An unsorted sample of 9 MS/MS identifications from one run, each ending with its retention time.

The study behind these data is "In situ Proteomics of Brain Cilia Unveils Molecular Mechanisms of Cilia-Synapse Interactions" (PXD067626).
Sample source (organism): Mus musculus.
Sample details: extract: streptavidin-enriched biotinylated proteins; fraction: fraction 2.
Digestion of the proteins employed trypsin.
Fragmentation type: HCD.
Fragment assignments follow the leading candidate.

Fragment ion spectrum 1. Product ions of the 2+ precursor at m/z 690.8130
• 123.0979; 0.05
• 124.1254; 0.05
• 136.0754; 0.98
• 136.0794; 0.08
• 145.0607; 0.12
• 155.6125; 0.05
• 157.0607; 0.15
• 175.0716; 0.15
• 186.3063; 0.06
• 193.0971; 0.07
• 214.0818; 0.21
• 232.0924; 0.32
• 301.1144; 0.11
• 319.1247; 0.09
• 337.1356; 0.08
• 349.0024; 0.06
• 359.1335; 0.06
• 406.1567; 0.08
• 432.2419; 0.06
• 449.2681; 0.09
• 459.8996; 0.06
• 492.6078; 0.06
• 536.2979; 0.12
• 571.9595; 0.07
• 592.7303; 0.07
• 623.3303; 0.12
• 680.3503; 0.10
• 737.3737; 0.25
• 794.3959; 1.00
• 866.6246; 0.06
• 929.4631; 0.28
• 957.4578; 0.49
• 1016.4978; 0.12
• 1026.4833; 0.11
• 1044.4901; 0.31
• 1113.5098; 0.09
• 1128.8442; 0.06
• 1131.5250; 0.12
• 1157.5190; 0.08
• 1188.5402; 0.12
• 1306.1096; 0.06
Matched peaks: 337.1356 -> y4, 449.2681 -> b2 +[+304.2071]-GS, 536.2979 -> b3 +S, 623.3303 -> b4 +S, 680.3503 -> b5 +G, 737.3737 -> b6 +G, 794.3959 -> b7 +G, 957.4578 -> b8 +Y, 1044.4901 -> b9 +S, 1131.5250 -> b10 +S, 1188.5402 -> b11 +G, 175.0716 -> y2-H2O, 232.0924 -> y3-H2O, 319.1247 -> y4-H2O, 406.1567 -> y5-H2O, 1026.4833 -> b9-H2O, 1113.5098 -> b10-H2O, 929.4631 -> a8, 1016.4978 -> a9, 145.0607 -> int SG, 136.0754 -> imm Y
Best hit: [+304.2071]-GSSSGGGYSSGSS
Probability: 0.99
Next best: none
Eluted at 7.8 min

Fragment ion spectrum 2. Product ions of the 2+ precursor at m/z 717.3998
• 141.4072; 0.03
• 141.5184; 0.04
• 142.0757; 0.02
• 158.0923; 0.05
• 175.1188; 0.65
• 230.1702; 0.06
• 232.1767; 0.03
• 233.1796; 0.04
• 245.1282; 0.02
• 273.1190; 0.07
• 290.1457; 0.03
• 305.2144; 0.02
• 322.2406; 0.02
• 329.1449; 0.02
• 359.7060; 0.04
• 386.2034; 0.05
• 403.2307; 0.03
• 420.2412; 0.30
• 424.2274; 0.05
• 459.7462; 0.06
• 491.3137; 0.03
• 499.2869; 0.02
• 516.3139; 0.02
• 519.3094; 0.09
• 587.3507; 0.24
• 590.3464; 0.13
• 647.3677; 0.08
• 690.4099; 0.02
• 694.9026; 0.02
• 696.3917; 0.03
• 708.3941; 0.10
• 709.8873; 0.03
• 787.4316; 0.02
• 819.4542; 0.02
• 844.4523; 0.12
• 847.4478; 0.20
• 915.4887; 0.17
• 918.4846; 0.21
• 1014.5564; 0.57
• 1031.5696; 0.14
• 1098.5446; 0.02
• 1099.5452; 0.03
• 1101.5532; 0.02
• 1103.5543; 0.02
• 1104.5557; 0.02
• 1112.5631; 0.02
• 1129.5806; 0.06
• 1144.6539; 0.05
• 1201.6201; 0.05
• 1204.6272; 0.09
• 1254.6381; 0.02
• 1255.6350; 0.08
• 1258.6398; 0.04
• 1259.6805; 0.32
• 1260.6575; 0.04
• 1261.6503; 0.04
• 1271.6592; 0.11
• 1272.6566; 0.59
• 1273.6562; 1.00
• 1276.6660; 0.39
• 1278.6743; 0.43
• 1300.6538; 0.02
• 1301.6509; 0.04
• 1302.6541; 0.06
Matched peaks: 175.1188 -> y1 +R, 290.1457 -> y2 +D, 403.2307 -> y3 +L, 516.3139 -> y4 +L, 587.3507 -> y5 +A, 787.4316 -> y7 +AE, 844.4523 -> y8 +G, 915.4887 -> y9 +A, 1014.5564 -> y10 +V, 420.2412 -> b1 +[+304.2071]-D, 519.3094 -> b2 +V, 590.3464 -> b3 +A, 647.3677 -> b4 +G, 847.4478 -> b6 +AE, 918.4846 -> b7 +A, 1031.5696 -> b8 +L, 1144.6539 -> b9 +L, 1259.6805 -> b10 +D, 158.0923 -> y1-NH3, 273.1190 -> y2-NH3, 386.2034 -> y3-NH3, 499.2869 -> y4-NH3, 491.3137 -> a2, 819.4542 -> a6, 708.3941 -> precursor-H2O^2, 329.1449 -> int AGAE, 305.2144 -> whole tag
Best hit: [+304.2071]-DVAGAEALLDR
Probability: 0.99
Next best: none
Eluted at 63.0 min

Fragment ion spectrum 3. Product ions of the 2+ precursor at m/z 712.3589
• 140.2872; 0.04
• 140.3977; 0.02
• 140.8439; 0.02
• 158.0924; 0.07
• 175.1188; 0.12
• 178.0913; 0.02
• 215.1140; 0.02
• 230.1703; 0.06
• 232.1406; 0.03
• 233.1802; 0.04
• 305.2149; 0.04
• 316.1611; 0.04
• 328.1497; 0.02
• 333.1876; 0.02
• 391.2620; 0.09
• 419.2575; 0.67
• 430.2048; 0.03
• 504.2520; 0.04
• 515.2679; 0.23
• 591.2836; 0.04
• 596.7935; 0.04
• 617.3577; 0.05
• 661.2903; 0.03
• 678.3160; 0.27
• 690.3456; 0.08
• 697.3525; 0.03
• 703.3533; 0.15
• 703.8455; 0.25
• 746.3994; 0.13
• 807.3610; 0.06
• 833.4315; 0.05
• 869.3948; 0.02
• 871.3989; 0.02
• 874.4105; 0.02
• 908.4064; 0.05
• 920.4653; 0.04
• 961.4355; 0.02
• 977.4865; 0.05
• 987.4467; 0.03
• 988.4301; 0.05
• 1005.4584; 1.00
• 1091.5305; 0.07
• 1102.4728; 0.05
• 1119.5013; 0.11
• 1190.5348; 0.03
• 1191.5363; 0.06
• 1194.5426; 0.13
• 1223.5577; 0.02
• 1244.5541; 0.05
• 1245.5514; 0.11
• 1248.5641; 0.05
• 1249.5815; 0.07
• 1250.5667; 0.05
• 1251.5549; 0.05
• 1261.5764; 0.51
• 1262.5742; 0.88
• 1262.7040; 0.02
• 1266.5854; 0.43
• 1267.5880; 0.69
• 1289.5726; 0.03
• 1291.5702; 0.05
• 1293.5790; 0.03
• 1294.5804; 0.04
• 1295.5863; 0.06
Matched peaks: 175.1188 -> y1 +R, 232.1406 -> y2 +G, 333.1876 -> y3 +T, 504.2520 -> y5 +GN, 591.2836 -> y6 +S, 678.3160 -> y7 +S, 807.3610 -> y8 +E, 908.4064 -> y9 +T, 1005.4584 -> y10 +P, 419.2575 -> b1 +[+304.2071]-N, 617.3577 -> b3 +PT, 746.3994 -> b4 +E, 833.4315 -> b5 +S, 920.4653 -> b6 +S, 977.4865 -> b7 +G, 1091.5305 -> b8 +N, 158.0924 -> y1-NH3, 215.1140 -> y2-NH3, 316.1611 -> y3-NH3, 430.2048 -> y4-NH3, 661.2903 -> y7-NH3, 987.4467 -> y10-H2O, 988.4301 -> y10-NH3, 391.2620 -> a1, 703.3533 -> precursor-H2O^2, 703.8455 -> precursor-NH3^2, 328.1497 -> int PTE, 305.2149 -> whole tag
Best hit: [+304.2071]-NPTESSGNTGR
Probability: 0.99
Next best: none
Eluted at 7.5 min

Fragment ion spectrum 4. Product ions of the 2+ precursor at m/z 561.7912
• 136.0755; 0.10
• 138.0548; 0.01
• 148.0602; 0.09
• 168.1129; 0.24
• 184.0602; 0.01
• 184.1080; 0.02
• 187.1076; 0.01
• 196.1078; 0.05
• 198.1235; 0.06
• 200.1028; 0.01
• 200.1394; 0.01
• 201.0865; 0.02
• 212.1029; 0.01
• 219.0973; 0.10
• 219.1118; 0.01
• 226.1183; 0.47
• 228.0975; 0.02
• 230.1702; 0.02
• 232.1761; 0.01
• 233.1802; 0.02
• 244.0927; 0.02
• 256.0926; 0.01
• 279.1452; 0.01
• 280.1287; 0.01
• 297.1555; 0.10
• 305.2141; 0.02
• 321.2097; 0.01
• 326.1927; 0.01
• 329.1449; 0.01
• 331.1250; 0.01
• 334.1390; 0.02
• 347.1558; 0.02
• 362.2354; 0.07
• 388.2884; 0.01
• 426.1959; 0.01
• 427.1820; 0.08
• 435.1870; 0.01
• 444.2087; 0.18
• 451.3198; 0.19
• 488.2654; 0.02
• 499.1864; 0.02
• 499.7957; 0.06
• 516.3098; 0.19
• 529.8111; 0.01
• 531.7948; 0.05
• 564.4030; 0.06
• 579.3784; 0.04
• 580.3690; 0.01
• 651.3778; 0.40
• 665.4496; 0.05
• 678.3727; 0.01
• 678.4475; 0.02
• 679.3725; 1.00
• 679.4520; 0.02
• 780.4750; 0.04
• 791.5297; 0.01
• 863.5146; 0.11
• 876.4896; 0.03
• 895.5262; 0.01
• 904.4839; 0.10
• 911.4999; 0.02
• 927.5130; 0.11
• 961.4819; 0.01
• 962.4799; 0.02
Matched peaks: 148.0602 -> y1 +E, 219.0973 -> y2 +A, 347.1558 -> y3 +Q, 444.2087 -> y4 +P, 362.2354 -> b1 +[+304.2071]-G, 516.3098 -> b3 +PG, 679.3725 -> b4 +Y, 904.4839 -> b6 +PQ, 201.0865 -> y2-H2O, 329.1449 -> y3-H2O, 426.1959 -> y4-H2O, 427.1820 -> y4-NH3, 651.3778 -> a4, 876.4896 -> a6, 198.1235 -> int PQ-CO, 200.1028 -> int QA, 226.1183 -> int PQ, 297.1555 -> int PQA, 136.0755 -> imm Y, 305.2141 -> whole tag
Best hit: [+304.2071]-GPGYPQAE
Probability: 0.99
Next best: none
Eluted at 23.4 min

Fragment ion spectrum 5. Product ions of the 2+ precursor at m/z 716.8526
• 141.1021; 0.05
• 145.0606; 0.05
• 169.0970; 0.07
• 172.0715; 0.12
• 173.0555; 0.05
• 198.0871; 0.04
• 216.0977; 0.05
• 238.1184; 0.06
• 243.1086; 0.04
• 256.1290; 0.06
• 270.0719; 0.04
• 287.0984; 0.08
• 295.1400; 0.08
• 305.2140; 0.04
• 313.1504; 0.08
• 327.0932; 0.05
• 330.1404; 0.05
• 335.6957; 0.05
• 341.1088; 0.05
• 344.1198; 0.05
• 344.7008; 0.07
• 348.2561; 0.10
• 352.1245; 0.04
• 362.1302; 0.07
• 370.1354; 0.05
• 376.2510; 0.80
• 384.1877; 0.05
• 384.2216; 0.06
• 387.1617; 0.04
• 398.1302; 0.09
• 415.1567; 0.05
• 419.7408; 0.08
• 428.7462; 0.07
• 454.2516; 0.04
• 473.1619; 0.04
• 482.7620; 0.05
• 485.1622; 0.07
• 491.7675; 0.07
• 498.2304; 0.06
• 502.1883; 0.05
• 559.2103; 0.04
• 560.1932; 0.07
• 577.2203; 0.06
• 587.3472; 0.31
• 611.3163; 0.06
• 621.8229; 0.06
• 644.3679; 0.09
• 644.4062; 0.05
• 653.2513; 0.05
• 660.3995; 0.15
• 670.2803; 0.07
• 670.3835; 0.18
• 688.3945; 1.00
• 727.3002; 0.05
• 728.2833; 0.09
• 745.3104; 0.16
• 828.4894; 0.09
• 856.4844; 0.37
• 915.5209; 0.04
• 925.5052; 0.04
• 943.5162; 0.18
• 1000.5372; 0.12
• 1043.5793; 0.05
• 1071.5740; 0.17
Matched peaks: 362.1302 -> y4, 577.2203 -> y7 +SGA, 745.3104 -> y9 +PA, 376.2510 -> b1 +[+304.2071]-A, 587.3472 -> b3 +PN, 688.3945 -> b4 +T, 856.4844 -> b6 +PA, 943.5162 -> b7 +S, 1000.5372 -> b8 +G, 1071.5740 -> b9 +A, 173.0555 -> y2-H2O, 344.1198 -> y4-H2O, 415.1567 -> y5-H2O, 473.1619 -> y6-NH3, 559.2103 -> y7-H2O, 560.1932 -> y7-NH3, 727.3002 -> y9-H2O, 728.2833 -> y9-NH3, 670.3835 -> b4-H2O, 925.5052 -> b7-H2O, 348.2561 -> a1, 660.3995 -> a4, 828.4894 -> a6, 915.5209 -> a7, 1043.5793 -> a9, 141.1021 -> int PA-CO, 145.0606 -> int SG, 169.0970 -> int PA, 172.0715 -> int NG, 198.0871 -> int NT-H2O, 216.0977 -> int NT, 238.1184 -> int PAS-H2O, 243.1086 -> int GAN, 256.1290 -> int PAS, 287.0984 -> int NGD, 295.1400 -> int PNT-H2O, 313.1504 -> int PNT, 330.1404 -> int SGAN, 384.1877 -> int NTPA, 498.2304 -> int PASGAN, 305.2140 -> whole tag
Best hit: [+304.2071]-APNTPASGANGDG
Probability: 0.99
Next best: none
Eluted at 15.8 min

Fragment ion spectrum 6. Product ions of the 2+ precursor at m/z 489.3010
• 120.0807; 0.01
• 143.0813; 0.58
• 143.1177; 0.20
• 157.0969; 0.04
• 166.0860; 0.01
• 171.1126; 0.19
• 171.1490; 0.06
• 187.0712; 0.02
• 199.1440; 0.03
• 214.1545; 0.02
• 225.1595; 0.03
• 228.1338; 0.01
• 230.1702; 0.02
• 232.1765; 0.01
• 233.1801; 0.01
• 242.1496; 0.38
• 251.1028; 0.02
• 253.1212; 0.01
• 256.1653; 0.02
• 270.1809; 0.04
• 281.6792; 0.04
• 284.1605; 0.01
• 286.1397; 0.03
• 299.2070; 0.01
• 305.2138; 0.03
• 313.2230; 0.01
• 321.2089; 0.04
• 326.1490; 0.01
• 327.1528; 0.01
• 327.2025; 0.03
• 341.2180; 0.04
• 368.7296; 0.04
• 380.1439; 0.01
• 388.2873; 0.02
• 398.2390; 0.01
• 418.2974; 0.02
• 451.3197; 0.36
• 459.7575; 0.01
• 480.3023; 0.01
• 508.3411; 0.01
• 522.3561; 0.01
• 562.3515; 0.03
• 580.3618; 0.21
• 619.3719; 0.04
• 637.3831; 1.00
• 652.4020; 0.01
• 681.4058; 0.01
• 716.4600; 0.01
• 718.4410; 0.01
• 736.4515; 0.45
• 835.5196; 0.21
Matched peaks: 451.3197 -> y1 +K[+304.2071], 508.3411 -> y2 +G, 637.3831 -> y3 +E, 736.4515 -> y4 +V, 368.7296 -> y4^2, 835.5196 -> y5 +V, 143.0813 -> b2 +AA, 242.1496 -> b3 +V, 341.2180 -> b4 +V, 619.3719 -> y3-H2O, 718.4410 -> y4-H2O, 214.1545 -> a3, 313.2230 -> a4, 143.1177 -> int AV-CO, 171.1126 -> int AV, 171.1490 -> int VV-CO, 187.0712 -> int EG, 199.1440 -> int VV, 270.1809 -> int AVV, 286.1397 -> int VEG, 305.2138 -> whole tag
Best hit: AAVVEGK[+304.2071]
Probability: 0.98
Next best: none
Eluted at 43.9 min

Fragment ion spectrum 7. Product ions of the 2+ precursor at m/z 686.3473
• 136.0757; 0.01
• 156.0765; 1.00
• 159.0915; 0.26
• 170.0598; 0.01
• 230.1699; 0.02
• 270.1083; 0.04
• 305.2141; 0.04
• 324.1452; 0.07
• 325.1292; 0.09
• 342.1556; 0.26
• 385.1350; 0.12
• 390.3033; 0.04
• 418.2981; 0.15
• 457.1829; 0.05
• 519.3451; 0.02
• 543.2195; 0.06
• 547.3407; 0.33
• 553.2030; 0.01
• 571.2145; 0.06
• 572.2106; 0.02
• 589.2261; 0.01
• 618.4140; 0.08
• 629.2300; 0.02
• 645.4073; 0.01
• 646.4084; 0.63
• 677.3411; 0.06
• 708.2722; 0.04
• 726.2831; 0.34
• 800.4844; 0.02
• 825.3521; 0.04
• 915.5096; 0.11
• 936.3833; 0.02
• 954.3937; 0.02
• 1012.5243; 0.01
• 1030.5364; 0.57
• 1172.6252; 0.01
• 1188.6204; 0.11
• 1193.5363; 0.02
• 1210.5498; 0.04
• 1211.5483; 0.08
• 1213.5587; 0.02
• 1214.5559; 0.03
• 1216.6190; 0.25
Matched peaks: 156.0765 -> y1 +H, 342.1556 -> y2 +W, 457.1829 -> y3 +D, 572.2106 -> y4 +D, 629.2300 -> y5 +G, 726.2831 -> y6 +P, 825.3521 -> y7 +V, 954.3937 -> y8 +E, 418.2981 -> b1 +[+304.2071]-I, 547.3407 -> b2 +E, 646.4084 -> b3 +V, 800.4844 -> b5 +PG, 915.5096 -> b6 +D, 1030.5364 -> b7 +D, 1216.6190 -> b8 +W, 324.1452 -> y2-H2O, 708.2722 -> y6-H2O, 936.3833 -> y8-H2O, 1012.5243 -> b7-H2O, 390.3033 -> a1, 519.3451 -> a2, 618.4140 -> a3, 1188.6204 -> a8, 677.3411 -> precursor-H2O^2, 270.1083 -> int PGD, 385.1350 -> int PGDD, 571.2145 -> int PGDDW, 159.0915 -> imm W, 305.2141 -> whole tag
Best hit: [+304.2071]-IEVPGDDWH
Probability: 0.99
Next best: none
Eluted at 62.1 min

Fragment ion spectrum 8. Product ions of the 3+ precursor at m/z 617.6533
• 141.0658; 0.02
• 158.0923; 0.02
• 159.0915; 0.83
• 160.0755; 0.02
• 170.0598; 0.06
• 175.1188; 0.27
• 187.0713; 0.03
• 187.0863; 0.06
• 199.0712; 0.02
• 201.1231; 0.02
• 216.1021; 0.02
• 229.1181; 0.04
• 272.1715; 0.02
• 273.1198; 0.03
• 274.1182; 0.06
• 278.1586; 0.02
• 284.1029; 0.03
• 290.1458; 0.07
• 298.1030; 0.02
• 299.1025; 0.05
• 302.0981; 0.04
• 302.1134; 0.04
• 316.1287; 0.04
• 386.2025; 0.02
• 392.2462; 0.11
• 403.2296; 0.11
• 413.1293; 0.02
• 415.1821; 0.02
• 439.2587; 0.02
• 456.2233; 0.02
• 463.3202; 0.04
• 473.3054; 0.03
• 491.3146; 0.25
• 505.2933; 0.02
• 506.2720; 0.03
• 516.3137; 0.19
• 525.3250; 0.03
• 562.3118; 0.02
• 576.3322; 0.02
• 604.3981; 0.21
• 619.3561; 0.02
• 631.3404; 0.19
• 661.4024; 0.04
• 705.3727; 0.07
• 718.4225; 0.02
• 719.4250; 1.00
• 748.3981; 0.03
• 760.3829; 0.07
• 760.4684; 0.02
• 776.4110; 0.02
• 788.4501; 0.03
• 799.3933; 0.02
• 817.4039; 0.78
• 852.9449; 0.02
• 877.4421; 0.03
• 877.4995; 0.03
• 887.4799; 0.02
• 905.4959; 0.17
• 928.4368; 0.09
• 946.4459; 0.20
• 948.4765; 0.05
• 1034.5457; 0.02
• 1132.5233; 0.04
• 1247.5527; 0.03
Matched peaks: 175.1188 -> y1 +R, 290.1458 -> y2 +D, 403.2296 -> y3 +L, 516.3137 -> y4 +I, 631.3404 -> y5 +D, 760.3829 -> y6 +E, 817.4039 -> y7 +G, 946.4459 -> y8 +E, 1132.5233 -> y9 +W, 1247.5527 -> y10 +D, 392.2462 -> b1 +[+304.2071]-S, 491.3146 -> b2 +V, 604.3981 -> b3 +L, 719.4250 -> b4 +D, 905.4959 -> b5 +W, 1034.5457 -> b6 +E, 158.0923 -> y1-NH3, 273.1198 -> y2-NH3, 386.2025 -> y3-NH3, 799.3933 -> y7-H2O, 928.4368 -> y8-H2O, 473.3054 -> b2-H2O, 463.3202 -> a2, 187.0713 -> int EG, 201.1231 -> int LD-CO, 229.1181 -> int LD, 274.1182 -> int DW-CO, 302.0981 -> int GED, 302.1134 -> int DW, 316.1287 -> int WE, 415.1821 -> int GEDI, 159.0915 -> imm W
Best hit: [+304.2071]-SVLDWEGEDILDR
Probability: 0.99
Next best: none
Eluted at 76.8 min

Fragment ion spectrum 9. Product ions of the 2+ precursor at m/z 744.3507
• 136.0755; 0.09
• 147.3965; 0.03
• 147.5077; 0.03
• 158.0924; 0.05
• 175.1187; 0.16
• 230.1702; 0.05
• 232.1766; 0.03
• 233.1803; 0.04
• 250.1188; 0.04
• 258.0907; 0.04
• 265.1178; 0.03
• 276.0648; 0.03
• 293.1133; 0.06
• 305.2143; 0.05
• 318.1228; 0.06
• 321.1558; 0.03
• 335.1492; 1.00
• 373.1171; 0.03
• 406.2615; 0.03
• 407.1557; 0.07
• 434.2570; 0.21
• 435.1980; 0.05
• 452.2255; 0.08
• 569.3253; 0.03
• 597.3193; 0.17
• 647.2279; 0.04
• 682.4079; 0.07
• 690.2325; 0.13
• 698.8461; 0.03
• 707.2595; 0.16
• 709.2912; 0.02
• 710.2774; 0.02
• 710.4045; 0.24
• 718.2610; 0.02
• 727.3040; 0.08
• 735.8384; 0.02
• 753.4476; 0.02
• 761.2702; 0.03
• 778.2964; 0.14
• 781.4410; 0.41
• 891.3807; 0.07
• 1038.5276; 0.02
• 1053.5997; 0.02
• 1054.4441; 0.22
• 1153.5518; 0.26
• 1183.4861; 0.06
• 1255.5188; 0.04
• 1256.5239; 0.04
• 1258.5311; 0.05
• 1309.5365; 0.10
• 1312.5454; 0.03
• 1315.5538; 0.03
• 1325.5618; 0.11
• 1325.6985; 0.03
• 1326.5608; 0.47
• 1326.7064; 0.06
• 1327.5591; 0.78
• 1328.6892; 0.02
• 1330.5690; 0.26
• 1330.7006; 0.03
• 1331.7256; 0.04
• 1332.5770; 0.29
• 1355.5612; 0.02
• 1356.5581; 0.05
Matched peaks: 175.1187 -> y1 +R, 335.1492 -> y2 +C[+57.0215], 707.2595 -> y5 +PC[+57.0215]D, 778.2964 -> y6 +A, 891.3807 -> y7 +I, 1054.4441 -> y8 +Y, 434.2570 -> b1 +[+304.2071]-E, 597.3193 -> b2 +Y, 710.4045 -> b3 +I, 781.4410 -> b4 +A, 1038.5276 -> b6 +PC[+57.0215], 1153.5518 -> b7 +D, 158.0924 -> y1-NH3, 318.1228 -> y2-NH3, 690.2325 -> y5-NH3, 761.2702 -> y6-NH3, 406.2615 -> a1, 569.3253 -> a2, 682.4079 -> a3, 753.4476 -> a4, 735.8384 -> precursor-NH3^2, 258.0907 -> int PC[+57.0215], 276.0648 -> int C[+57.0215]D, 373.1171 -> int PC[+57.0215]D, 136.0755 -> imm Y, 305.2143 -> whole tag
Best hit: [+304.2071]-EYIAPC[+57.0215]DC[+57.0215]R
Probability: 0.99
Next best: none
Eluted at 29.5 min